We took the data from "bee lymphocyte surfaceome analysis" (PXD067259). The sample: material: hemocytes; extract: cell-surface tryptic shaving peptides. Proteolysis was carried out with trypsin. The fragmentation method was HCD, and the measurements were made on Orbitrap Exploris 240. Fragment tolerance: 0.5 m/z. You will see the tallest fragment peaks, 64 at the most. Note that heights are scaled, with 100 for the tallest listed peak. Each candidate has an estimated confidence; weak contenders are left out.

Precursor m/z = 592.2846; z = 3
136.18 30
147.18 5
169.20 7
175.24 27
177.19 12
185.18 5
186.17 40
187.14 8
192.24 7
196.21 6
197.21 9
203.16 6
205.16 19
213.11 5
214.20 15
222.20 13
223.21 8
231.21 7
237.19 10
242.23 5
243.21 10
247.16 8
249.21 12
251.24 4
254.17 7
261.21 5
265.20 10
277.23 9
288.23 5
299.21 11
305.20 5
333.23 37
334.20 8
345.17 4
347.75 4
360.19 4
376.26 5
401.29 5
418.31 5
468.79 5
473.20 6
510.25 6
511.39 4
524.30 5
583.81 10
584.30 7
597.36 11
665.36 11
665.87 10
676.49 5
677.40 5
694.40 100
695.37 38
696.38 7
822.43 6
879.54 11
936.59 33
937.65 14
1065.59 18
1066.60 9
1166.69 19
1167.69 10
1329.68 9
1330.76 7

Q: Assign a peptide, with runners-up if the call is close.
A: FGQIYTEGGKPSGYDR, probability 99%

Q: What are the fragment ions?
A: 136.18 (imm Y), 175.24 (y1), 177.19 (a2), 205.16 (b2), 299.21 (y5²⁺), 305.20 (a3), 333.23 (b3), 347.75 (y6²⁺), 418.31 (a4), 510.25 (y4), 583.81 (y11²⁺), 597.36 (y5), 665.36 (y12²⁺), 676.49 (y6-H2O), 694.40 (y6), 695.37 (y6+i), 879.54 (y8), 936.59 (y9), 937.65 (y9+i), 1065.59 (y10), 1066.60 (y10+i), 1166.69 (y11), 1167.69 (y11+i), 1329.68 (y12), 1330.76 (y12+i)

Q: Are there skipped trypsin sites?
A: Count: 0.

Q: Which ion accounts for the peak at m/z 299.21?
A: The ion y5²⁺ accounts for m/z 299.21: the last 5 residues (SGYDR), charge 2+.

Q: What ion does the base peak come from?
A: The ion y6 gives the peak at m/z 694.40; it corresponds to the last 6 residues (PSGYDR), charge 1+.